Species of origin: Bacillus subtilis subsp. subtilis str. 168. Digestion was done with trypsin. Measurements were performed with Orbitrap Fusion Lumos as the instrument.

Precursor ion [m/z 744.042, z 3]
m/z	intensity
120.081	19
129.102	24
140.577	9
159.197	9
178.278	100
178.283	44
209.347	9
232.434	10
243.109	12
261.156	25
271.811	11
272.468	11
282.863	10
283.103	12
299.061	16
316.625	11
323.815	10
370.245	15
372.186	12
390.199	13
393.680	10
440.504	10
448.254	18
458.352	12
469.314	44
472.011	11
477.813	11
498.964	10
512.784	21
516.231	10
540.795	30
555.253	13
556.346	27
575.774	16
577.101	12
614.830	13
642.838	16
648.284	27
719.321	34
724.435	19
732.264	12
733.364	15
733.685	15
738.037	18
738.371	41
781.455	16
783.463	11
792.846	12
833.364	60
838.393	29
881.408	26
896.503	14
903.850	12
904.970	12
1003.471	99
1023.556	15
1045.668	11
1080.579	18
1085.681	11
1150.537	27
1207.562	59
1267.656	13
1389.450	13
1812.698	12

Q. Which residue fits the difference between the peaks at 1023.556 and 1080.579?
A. The gap amounts to 57.023; the matching residue is glycine (G) at residue mass 57.021.

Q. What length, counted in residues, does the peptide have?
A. 21 residues.

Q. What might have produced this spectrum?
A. KQLVSPAGNQGFGLNAEEENK
Confidence: almost certain

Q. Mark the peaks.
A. 261.156 y2 +NK | 390.199 y3 +E | 648.284 y5 +EE | 719.321 y6 +A | 833.364 y7 +N | 1003.471 y9 +GL | 1150.537 y10 +F | 575.774 y10^2+ | 1207.562 y11 +G | 881.408 y17^2+ | 370.245 b3 +KQL | 469.314 b4 +V | 556.346 b5 +S | 724.435 b7 +PA | 781.455 b8 +G | 448.254 b9^2+ +N | 1023.556 b10 +Q | 1080.579 b11 +G | 540.795 b11^2+ | 642.838 b13^2+ +FG | 129.102 y1-H2O | 372.186 y3-H2O | 120.081 b2-H2O^2+ | 738.037 prec-H2O^3+ | 738.371 prec-NH3^3+ | 243.109 int NQ

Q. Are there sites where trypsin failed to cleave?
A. Missed sites: 1, after K1.

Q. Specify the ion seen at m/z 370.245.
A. At m/z 370.245: b3, corresponding to the first 3 residues (KQL), charge 1+.

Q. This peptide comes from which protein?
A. Aconitate hydratase A (citB, P09339), residues 403 to 423.